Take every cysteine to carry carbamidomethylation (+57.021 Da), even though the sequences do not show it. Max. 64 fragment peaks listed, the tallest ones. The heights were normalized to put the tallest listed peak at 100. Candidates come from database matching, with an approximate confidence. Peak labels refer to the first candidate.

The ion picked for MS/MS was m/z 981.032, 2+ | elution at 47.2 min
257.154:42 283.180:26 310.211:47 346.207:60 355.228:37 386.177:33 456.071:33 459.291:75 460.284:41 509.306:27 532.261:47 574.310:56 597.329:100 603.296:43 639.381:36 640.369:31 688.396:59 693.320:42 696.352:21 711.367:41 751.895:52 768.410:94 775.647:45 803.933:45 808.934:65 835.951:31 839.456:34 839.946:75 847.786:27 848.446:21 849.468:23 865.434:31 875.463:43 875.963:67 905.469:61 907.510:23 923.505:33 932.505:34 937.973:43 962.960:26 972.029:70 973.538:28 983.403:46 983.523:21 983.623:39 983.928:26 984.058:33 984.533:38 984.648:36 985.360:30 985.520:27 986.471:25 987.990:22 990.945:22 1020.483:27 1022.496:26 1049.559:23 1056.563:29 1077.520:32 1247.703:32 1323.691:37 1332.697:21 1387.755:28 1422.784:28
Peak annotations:
y10^2 597.329
y14^2 768.410
y4 459.291
p-18^2 972.029
b10 905.469
y3 346.207
y5 574.310
b15^2 751.895
y15^2 803.933
b4 355.228
b8 639.381
y16^2 839.456
b14 1387.755
Best hit: VLAAAGGVEHQQLLDLAQK
Probability correct: 98%
Modified residues: none | Formula: C86H145N25O27 | Calculated mass: 1960.0742 Da | Explained intensity: 30% | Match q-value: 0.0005 | Precursor neutral mass: 1960.049 Da | Cleavage: one end was not made by the enzyme | Order not fixed by the main ion series: V1-A3, G6-V8, Q11-L14, A17-K19

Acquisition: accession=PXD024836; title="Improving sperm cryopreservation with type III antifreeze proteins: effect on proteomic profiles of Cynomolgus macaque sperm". Experimental condition: organism: Macaca fascicularis; material: sperm. The protease used was trypsin. MS instrument: timsTOF Pro.